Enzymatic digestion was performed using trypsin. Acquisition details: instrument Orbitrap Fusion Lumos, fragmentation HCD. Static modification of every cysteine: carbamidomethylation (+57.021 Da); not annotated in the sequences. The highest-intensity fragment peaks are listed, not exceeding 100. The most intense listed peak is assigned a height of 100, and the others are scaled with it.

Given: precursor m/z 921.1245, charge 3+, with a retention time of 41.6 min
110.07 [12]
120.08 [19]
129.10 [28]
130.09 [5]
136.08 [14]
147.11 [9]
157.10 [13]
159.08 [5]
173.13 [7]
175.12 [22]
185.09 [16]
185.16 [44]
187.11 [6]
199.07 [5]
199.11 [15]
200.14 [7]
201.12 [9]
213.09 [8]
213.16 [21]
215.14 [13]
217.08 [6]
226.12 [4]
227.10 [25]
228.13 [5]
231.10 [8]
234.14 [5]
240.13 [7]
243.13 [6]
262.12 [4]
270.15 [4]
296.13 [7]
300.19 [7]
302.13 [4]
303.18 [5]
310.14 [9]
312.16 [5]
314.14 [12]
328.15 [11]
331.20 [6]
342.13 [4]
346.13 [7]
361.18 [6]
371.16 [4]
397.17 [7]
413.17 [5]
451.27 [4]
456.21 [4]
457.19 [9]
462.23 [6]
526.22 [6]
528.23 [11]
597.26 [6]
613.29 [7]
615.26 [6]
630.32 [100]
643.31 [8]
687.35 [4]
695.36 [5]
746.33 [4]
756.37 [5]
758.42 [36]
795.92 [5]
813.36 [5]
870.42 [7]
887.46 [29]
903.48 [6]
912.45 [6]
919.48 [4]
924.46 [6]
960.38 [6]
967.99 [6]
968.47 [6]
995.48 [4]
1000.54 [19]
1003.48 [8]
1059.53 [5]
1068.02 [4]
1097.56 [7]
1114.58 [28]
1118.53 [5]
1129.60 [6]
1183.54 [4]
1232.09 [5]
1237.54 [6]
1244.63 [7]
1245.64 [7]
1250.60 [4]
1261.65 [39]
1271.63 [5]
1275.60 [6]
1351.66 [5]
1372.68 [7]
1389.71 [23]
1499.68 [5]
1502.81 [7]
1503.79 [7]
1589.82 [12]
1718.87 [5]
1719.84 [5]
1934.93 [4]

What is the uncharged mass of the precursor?
2760.352 Da, obtained as 3 × (m/z − 1.00728).

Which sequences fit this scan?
{"LVSPETEASEESLQFNLEKPATGER": "secure"}

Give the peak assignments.
y6	630.32
a2	185.16
y11	1261.65
y7	758.42
y8	887.46
y10	1114.58
internal PE	227.10
y12	1389.71
y1	175.12
b2	213.16
y9	1000.54
immonium F	120.08
internal SP	185.09
internal PE-CO	199.11
internal SP-CO	157.10
internal LE-CO	215.14
internal SPE	314.14
y14	1589.82
internal PETEA	528.23
internal PET	328.15
internal SL	201.12
internal PETE	457.19
internal PET-H2O	310.14
y18^2+	1003.48
internal ET-H2O	213.09
internal ET	231.10
b3	300.19
y10-NH3	1097.56
internal SPE-H2O	296.13
y12-NH3	1372.68
y11-NH3	1244.63
y11-NH3 M+1	1245.64
y13	1502.81
y6-NH3	613.29
y8-NH3	870.42
internal SL-CO	173.13
internal NL-CO	200.14
internal SEE	346.13
internal VS	187.11
y4	462.23
y16^2+	924.46
internal SE	217.08
y17^2+	967.99
y3	361.18
internal LE	243.13
internal NL	228.13
internal AS	159.08
internal SE-H2O	199.07
b7	756.37
y12^2+	695.36
y15	1718.87
y20^2+	1118.53
internal PATGE	456.21
y19^2+	1068.02
internal FN	262.12
internal TEA	302.13
y17	1934.93
internal PAT	270.15

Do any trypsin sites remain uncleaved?
Missed sites: 0.